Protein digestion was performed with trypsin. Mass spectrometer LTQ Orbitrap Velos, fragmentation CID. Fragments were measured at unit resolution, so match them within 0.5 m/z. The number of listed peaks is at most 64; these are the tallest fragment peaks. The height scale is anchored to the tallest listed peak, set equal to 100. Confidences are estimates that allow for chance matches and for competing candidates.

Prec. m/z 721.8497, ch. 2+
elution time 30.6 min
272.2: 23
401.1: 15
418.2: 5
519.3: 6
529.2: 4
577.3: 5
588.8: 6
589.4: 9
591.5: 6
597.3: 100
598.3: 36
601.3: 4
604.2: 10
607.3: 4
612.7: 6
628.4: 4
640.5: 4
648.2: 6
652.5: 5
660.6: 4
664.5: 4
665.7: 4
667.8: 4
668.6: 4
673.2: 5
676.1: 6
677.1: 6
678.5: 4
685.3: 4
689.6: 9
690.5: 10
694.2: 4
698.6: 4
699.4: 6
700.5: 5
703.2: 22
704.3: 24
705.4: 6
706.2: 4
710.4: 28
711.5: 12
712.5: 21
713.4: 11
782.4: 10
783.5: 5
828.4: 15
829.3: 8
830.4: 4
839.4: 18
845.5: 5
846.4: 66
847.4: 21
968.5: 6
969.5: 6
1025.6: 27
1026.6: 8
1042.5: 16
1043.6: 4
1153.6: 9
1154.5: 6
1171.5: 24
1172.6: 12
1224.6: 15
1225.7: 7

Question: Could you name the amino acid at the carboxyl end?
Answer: Arginine, symbol R.

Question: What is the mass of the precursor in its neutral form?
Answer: The m/z less the proton mass (1.00728), all multiplied by 2, is 1441.685 Da.

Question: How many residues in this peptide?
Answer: The peptide is 13 residues long.

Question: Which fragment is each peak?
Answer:
272.2	y2 +PR
597.3	y5 +PVE
710.4	y6 +L
839.4	y7 +E
968.5	y8 +E
1025.6	y9 +G
1153.6	y10 +Q
577.3	y10++
1224.6	y11 +A
418.2	b4
604.2	b6 +GE
846.4	b8 +EL
1042.5	b10 +PV
1171.5	b11 +E
401.1	b4-NH3 or y3
598.3	y5 iso1
711.5	y6 iso1
847.4	b8 iso1
1026.6	y9 iso1
1043.6	b10 iso1
1172.6	b11 iso1
1225.7	y11 iso1

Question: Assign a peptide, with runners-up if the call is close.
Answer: AM(+15.99)AQGEELPVEPR [99%]

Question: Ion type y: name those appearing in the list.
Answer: y2, y5, y6, y7, y8, y9, y10 and y11.